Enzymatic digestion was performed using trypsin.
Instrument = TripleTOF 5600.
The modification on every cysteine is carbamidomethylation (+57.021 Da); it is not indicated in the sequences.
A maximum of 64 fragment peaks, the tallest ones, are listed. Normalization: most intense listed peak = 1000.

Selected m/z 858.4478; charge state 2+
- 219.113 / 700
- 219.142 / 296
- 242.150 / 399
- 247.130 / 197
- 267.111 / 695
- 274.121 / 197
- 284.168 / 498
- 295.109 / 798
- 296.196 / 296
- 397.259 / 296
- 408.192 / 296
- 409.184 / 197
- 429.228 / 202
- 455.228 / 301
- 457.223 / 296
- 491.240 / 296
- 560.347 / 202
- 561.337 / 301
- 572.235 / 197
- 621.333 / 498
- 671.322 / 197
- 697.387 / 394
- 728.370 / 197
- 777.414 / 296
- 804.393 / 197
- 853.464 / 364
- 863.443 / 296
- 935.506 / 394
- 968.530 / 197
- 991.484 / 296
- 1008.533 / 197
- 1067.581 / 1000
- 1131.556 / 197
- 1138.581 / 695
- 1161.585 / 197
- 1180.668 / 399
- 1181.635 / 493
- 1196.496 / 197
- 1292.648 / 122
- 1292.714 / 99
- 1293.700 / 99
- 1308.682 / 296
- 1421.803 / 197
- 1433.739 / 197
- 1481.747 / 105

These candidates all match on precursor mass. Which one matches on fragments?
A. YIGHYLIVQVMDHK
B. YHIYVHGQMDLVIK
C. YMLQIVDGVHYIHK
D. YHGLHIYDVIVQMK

C fits best. b and y ions matched in the spectrum: 1 for A, 0 for B, 11 for C and 0 for D.

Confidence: very strong, 99%
Assigned peaks: 242.150: internal-LQ, 267.111: a2+, 284.168: y2+, 295.109: b2+, 397.259: y3+, 408.192: b3+, 409.184: internal-DGVH, 457.223: internal-GVHY, 697.387: y5+, 853.464: y7+, 863.443: b7+, 1067.581: y9+, 1138.581: b10-H2O+, 1180.668: y10+, 1308.682: y11+, 1421.803: y12+